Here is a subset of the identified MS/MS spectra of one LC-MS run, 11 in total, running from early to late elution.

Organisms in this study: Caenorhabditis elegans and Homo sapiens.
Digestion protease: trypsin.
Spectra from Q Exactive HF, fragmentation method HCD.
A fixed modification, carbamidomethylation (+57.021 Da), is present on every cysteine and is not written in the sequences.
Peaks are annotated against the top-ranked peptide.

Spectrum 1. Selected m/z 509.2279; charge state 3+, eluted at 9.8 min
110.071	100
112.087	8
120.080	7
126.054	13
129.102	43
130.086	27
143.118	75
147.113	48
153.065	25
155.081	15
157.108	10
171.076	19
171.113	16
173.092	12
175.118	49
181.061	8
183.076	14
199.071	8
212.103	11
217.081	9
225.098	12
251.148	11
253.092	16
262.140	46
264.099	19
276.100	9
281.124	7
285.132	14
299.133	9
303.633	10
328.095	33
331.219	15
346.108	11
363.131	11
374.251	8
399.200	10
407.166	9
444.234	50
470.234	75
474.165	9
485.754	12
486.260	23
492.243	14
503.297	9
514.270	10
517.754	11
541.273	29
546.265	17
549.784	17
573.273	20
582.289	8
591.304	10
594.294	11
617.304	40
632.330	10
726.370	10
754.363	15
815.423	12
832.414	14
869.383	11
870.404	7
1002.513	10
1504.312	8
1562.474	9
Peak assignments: 175.12 -> y1 | 331.22 -> y2 | 444.23 -> y7++ | 517.75 -> y8++ | 217.08 -> b2 | 157.11 -> y1-H2O | 514.27 -> y4-NH3 | 485.75 -> y8-CH4SO++ | 573.27 -> y9-NH3++ | 199.07 -> b2-H2O | 346.11 -> b3-H2O | 474.17 -> b4-H2O | 112.09 -> imm. R-NH3
Candidates, best first:
1. ESM[Oxidation]QM[Oxidation]QVEAERR, 90%
Bonds covered: 5 of 11
Another precursor seems to contribute: RTPDFHDK, charge 2, m/z 508.25; its peaks: 147.11 -> y1 | 262.14 -> y2 | 399.20 -> y3 | 470.23 -> b4 | 546.27 -> y4 | 617.30 -> b5 | 754.36 -> b6 | 869.38 -> b7

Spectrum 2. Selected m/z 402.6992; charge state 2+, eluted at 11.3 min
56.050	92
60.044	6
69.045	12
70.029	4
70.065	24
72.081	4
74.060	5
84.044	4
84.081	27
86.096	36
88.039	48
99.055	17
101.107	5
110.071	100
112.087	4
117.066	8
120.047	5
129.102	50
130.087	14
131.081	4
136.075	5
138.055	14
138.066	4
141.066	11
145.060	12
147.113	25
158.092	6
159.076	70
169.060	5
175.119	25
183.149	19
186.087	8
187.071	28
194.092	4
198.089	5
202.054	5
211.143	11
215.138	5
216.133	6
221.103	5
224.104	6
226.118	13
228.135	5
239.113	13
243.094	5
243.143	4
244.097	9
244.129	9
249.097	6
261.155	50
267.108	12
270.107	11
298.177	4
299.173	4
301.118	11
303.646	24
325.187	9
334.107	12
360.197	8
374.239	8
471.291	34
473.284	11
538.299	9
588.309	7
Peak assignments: 147.11 -> y1 | 261.16 -> y2 | 374.24 -> y3 | 471.29 -> y4 | 187.07 -> b2 | 334.11 -> b3 | 129.10 -> y1-H2O | 130.09 -> y1-NH3 | 243.14 -> y2-H2O | 244.13 -> y2-NH3 | 169.06 -> b2-H2O | 270.11 -> b3-CH4SO | 88.04 -> a1 | 159.08 -> a2 | 325.19 -> internal-PIN | 70.07 -> imm. P | 84.08 -> imm. K-NH3 | 86.10 -> imm. L/I | 101.11 -> imm. K
Candidates, best first:
1. DAM[Oxidation]PINK, 99%
Bonds covered: 5 of 6

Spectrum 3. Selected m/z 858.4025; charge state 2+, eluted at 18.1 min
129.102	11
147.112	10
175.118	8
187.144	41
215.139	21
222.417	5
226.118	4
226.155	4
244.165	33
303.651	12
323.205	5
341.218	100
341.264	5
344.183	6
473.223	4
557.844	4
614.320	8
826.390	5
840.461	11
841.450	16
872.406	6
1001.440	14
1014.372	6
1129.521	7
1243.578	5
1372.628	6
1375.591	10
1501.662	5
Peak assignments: 147.11 -> y1 | 244.17 -> y2 | 341.22 -> y3 | 614.32 -> y6 | 872.41 -> y8 | 1001.44 -> y9 | 1243.58 -> y11 | 1372.63 -> y12 | 1501.66 -> y13 | 215.14 -> b2 | 344.18 -> b3 | 473.22 -> b4 | 1375.59 -> b12 | 129.10 -> y1-H2O | 226.16 -> y2-H2O | 323.21 -> y3-H2O | 826.39 -> b7-H2O | 187.14 -> a2
Candidates, best first:
1. TLEENKEEEGSEPPK, 99%
Bonds covered: 9 of 14

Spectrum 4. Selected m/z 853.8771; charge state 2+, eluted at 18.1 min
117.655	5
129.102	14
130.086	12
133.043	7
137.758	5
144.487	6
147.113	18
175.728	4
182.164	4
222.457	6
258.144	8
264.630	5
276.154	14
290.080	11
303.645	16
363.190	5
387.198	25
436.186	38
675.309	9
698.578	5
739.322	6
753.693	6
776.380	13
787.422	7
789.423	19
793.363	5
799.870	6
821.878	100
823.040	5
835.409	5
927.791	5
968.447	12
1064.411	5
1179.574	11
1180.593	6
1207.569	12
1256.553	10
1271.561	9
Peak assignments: 147.11 -> y1 | 276.15 -> y2 | 436.19 -> y3 | 739.32 -> y6 | 387.20 -> b3 | 968.45 -> b10 | 1271.56 -> b13 | 129.10 -> y1-H2O | 130.09 -> y1-NH3 | 258.14 -> y2-H2O | 675.31 -> y6-CH4SO | 1256.55 -> y13-CH4SO | 1207.57 -> b13-CH4SO | 821.88 -> prec-CH4SO++ | 133.04 -> imm. C(cam)
Candidates, best first:
1. TERPSGPGGEM[Oxidation]GVCEK, 90%
Bonds covered: 5 of 15

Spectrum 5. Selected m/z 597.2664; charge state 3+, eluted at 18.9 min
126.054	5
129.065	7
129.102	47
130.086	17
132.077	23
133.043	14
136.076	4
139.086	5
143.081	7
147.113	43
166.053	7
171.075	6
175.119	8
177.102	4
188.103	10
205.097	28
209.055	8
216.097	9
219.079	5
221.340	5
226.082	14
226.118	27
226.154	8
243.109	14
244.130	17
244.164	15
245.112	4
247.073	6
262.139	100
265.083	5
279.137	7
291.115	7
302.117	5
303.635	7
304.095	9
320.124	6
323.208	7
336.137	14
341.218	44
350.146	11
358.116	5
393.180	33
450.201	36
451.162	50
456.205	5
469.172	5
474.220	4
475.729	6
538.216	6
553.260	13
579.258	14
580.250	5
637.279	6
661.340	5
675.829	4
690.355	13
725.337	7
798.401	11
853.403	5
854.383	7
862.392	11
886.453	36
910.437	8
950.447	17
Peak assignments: 147.11 -> y1 | 262.14 -> y2 | 538.22 -> y4 | 637.28 -> y5 | 862.39 -> y7 | 216.10 -> b2 | 129.10 -> y1-H2O | 130.09 -> y1-NH3 | 244.13 -> y2-H2O | 245.11 -> y2-NH3 | 474.22 -> y4-CH4SO | 798.40 -> y7-CH4SO | 358.12 -> b3-H2O | 188.10 -> a2 | 323.21 -> internal-PPK | 456.21 -> internal-PKDD | 553.26 -> internal-PPKDD | 133.04 -> imm. C(cam)
Candidates, best first:
1. NTCPPKDDPQVM[Oxidation]EDK, 90%
Bonds covered: 6 of 14

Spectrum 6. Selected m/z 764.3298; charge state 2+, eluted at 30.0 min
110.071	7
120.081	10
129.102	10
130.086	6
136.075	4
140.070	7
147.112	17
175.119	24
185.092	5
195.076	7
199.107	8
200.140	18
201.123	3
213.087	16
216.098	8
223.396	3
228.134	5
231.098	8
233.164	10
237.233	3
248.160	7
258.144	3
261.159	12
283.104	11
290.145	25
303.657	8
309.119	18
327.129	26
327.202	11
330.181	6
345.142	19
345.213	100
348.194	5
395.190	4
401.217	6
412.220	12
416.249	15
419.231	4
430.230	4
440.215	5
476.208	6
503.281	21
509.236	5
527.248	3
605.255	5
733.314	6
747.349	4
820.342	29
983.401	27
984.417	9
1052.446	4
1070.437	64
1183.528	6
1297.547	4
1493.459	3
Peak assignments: 175.12 -> y1 | 290.15 -> y2 | 476.21 -> y4 | 605.26 -> y5 | 733.31 -> y6 | 820.34 -> y7 | 983.40 -> y8 | 1070.44 -> y9 | 1183.53 -> y10 | 1297.55 -> y11 | 231.10 -> b2 | 345.14 -> b3 | 1052.45 -> b9 | 213.09 -> b2-H2O | 327.13 -> b3-H2O | 440.22 -> b4-H2O | 527.25 -> b5-H2O | 200.14 -> internal-NI-CO | 201.12 -> internal-IS | 216.10 -> internal-TN | 228.13 -> internal-NI | 136.08 -> imm. Y
Candidates, best first:
1. ETNISYSQEADDR, 99%
Bonds covered: 10 of 12

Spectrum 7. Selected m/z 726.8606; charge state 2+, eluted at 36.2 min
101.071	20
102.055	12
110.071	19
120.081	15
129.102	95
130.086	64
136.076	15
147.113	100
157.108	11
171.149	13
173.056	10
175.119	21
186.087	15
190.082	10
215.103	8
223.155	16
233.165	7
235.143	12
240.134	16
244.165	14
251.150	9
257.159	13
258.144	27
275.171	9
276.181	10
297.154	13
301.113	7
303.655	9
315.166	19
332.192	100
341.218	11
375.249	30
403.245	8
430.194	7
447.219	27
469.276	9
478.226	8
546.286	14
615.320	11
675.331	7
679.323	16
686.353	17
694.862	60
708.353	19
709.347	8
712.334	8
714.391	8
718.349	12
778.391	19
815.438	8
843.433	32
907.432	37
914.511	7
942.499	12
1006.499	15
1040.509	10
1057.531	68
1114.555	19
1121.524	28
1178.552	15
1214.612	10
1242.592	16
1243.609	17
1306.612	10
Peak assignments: 147.11 -> y1 | 275.17 -> y2 | 332.19 -> y3 | 447.22 -> y4 | 546.29 -> y5 | 675.33 -> y6 | 403.25 -> b3 | 679.32 -> b5 | 778.39 -> b6 | 907.43 -> b7 | 1006.50 -> b8 | 1121.52 -> b9 | 1178.55 -> b10 | 1306.61 -> b11 | 129.10 -> y1-H2O | 130.09 -> y1-NH3 | 257.16 -> y2-H2O | 258.14 -> y2-NH3 | 315.17 -> y3-NH3 | 430.19 -> y4-NH3 | 615.32 -> b5-CH4SO | 714.39 -> b6-CH4SO | 843.43 -> b7-CH4SO | 942.50 -> b8-CH4SO | 1057.53 -> b9-CH4SO | 1114.56 -> b10-CH4SO | 276.18 -> a2 | 375.25 -> a3 | 694.86 -> prec-CH4SO++ | 718.35 -> prec-NH3++ | 173.06 -> internal-DG | 186.09 -> internal-GQ | 215.10 -> internal-VD | 301.11 -> internal-DGQ | 101.07 -> imm. Q | 102.06 -> imm. E | 120.08 -> imm. F
Candidates, best first:
1. RFVM[Oxidation]EVEVDGQK, 99%
Bonds covered: 8 of 11

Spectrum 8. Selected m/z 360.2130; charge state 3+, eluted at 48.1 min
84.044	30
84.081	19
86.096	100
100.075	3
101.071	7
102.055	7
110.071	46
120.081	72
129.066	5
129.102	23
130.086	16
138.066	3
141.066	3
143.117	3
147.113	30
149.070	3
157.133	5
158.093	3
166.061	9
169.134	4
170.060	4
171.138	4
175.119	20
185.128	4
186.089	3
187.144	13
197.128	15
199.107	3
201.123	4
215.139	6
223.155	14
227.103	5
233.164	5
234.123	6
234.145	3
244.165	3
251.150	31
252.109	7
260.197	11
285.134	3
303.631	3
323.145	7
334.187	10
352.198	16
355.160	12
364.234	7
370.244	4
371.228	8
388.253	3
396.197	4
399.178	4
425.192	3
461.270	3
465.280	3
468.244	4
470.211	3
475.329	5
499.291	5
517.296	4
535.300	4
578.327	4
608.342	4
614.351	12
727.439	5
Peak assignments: 147.11 -> y1 | 260.20 -> y2 | 388.25 -> y3 | 517.30 -> y4 | 614.35 -> y5 | 727.44 -> y6 | 215.14 -> b2 | 352.20 -> b3 | 465.28 -> b4 | 129.10 -> y1-H2O | 130.09 -> y1-NH3 | 370.24 -> y3-H2O | 371.23 -> y3-NH3 | 499.29 -> y4-H2O | 197.13 -> b2-H2O | 334.19 -> b3-H2O | 187.14 -> a2 | 199.11 -> internal-PE-CO | 223.16 -> internal-IH-CO | 227.10 -> internal-PE | 251.15 -> internal-IH | 355.16 -> internal-PEQ | 364.23 -> internal-IHL | 468.24 -> internal-LPEQ | 84.04 -> imm. E-H2O | 84.08 -> imm. K-NH3 | 86.10 -> imm. L/I | 101.07 -> imm. Q | 102.06 -> imm. E | 110.07 -> imm. H
Candidates, best first:
1. TIHLPEQLK, 99%
Bonds covered: 7 of 8

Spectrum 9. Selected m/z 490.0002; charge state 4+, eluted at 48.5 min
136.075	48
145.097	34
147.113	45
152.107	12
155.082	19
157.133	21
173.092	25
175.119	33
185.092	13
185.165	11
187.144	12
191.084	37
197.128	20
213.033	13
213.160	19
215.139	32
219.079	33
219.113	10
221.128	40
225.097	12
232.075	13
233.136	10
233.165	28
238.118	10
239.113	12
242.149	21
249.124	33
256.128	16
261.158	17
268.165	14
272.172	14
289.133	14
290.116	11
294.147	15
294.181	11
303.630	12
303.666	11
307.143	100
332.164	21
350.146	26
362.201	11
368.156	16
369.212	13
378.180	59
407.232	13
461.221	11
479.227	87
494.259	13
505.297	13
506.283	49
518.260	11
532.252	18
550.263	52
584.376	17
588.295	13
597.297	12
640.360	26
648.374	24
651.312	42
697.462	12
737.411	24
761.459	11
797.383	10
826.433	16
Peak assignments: 147.11 -> y1 | 307.14 -> y2 | 378.18 -> y3 | 479.23 -> y4 | 550.26 -> y5 | 651.31 -> y6 | 368.16 -> b3 | 518.26 -> b9++ | 597.30 -> b11++ | 289.13 -> y2-H2O | 290.12 -> y2-NH3 | 461.22 -> y4-H2O | 532.25 -> y5-H2O | 350.15 -> b3-H2O | 588.30 -> b11-H2O++ | 238.12 -> internal-PSA-H2O | 256.13 -> internal-PSA | 369.21 -> internal-LPSA
Candidates, best first:
1. ETHSVDRLPSALTATACK, 99%
Bonds covered: 9 of 17

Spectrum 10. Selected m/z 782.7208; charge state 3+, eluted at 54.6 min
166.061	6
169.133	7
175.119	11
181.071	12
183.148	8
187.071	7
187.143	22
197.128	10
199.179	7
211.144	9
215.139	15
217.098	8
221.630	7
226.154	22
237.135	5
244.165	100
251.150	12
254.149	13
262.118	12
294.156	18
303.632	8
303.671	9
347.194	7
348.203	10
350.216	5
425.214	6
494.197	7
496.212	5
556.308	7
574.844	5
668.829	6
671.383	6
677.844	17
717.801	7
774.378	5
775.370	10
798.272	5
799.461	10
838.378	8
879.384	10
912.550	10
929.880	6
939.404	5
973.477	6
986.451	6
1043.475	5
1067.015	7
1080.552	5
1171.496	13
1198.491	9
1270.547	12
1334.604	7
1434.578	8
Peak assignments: 244.17 -> y2 | 799.46 -> y7 | 912.55 -> y8 | 574.84 -> y10++ | 973.48 -> y18++ | 215.14 -> b2 | 939.40 -> b9 | 1198.49 -> b12 | 1434.58 -> b14 | 717.80 -> b14++ | 838.38 -> b16++ | 226.15 -> y2-H2O | 197.13 -> b2-H2O | 254.15 -> b3-H2O | 986.45 -> b19-H2O++ | 1043.48 -> b20-NH3++ | 187.14 -> a2 | 183.15 -> internal-IP-CO | 187.07 -> internal-GE | 211.14 -> internal-IP | 237.14 -> internal-VH | 251.15 -> internal-HI | 350.22 -> internal-VHI | 494.20 -> internal-PHSGD
Candidates, best first:
1. LTGEGSCPHSGDVHIQINSIPK, 90%
Bonds covered: 8 of 21

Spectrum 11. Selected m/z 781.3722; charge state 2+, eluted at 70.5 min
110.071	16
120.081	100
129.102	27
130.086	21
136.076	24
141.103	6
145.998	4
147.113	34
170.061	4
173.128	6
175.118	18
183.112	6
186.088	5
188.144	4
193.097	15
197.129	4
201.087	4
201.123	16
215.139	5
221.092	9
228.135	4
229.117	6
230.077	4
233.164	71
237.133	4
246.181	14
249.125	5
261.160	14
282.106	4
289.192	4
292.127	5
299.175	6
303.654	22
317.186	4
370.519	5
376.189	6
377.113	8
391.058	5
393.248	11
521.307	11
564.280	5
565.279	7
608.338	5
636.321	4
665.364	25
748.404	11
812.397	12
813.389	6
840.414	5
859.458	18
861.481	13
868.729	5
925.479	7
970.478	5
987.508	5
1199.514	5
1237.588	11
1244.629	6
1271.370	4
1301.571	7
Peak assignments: 147.11 -> y1 | 246.18 -> y2 | 393.25 -> y3 | 521.31 -> y5 | 608.34 -> y6 | 665.36 -> y7 | 812.40 -> y8 | 925.48 -> y9 | 261.16 -> b2 | 376.19 -> b3 | 129.10 -> y1-H2O | 130.09 -> y1-NH3 | 861.48 -> y9-CH4SO | 1237.59 -> y12-CH4SO | 233.16 -> a2 | 201.12 -> internal-ID-CO | 229.12 -> internal-ID | 230.08 -> internal-DN | 377.11 -> internal-DNM[Oxidation] | 120.08 -> imm. F
Candidates, best first:
1. FIDNM[Oxidation]LM[Oxidation]GSGAFVK, 99%
Bonds covered: 10 of 13